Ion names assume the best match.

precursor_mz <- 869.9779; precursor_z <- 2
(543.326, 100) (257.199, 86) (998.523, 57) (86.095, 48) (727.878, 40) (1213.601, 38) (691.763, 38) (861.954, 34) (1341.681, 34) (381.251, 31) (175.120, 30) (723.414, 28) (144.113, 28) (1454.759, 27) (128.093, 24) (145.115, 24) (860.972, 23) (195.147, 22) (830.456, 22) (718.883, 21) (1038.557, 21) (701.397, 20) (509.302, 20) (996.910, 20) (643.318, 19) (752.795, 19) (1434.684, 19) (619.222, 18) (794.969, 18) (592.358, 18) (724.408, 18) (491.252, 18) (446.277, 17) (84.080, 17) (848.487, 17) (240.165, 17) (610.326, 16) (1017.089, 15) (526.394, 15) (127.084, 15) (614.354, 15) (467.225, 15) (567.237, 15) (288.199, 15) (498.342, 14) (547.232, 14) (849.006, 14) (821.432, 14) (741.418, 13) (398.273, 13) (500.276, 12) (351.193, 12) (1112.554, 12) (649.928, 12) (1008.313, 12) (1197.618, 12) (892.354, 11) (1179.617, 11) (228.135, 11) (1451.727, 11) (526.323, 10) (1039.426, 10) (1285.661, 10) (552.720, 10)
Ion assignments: y1 = 175.120, y2 = 288.199, y4 = 446.277, y5 = 543.326, y6 = 614.354, y7 = 701.397, y10 = 998.523, y11 = 1112.554, y12 = 1213.601, y14 = 1341.681, y15 = 1454.759, y15++ = 727.878, b3 = 398.273, b5 = 526.323, b7 = 741.418, b10 = 1038.557, b15 = 1451.727, y10-NH3++ = 491.252, y15-H2O++ = 718.883, b3-NH3 = 381.251, b5-NH3 = 509.302, b7-H2O = 723.414, b7-NH3 = 724.408, b8-NH3 = 821.432, b12-NH3 = 1179.617, a1 = 144.113, a2 = 257.199, p-H2O++ = 860.972, immonium L/I = 86.095
Putative peptide: K[Carbamyl]IIGATNPAESAPGTIR
Reliability: 0.55
Other contenders: [Carbamyl]-KIIGATNPAESAPGTIR (0.35)
Positional isomers that this scan does not fully resolve.

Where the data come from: Source species: Morus alba. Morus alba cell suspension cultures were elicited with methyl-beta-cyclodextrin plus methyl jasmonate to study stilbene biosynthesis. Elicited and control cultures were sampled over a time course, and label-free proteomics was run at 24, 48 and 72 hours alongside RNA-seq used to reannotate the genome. Experimental condition: material: suspension culture cells; extract: total protein, phenol extraction, tryptic digest. Proteolysis: trypsin. Data were collected with CID fragmentation on 6550 iFunnel Q-TOF LC/MS.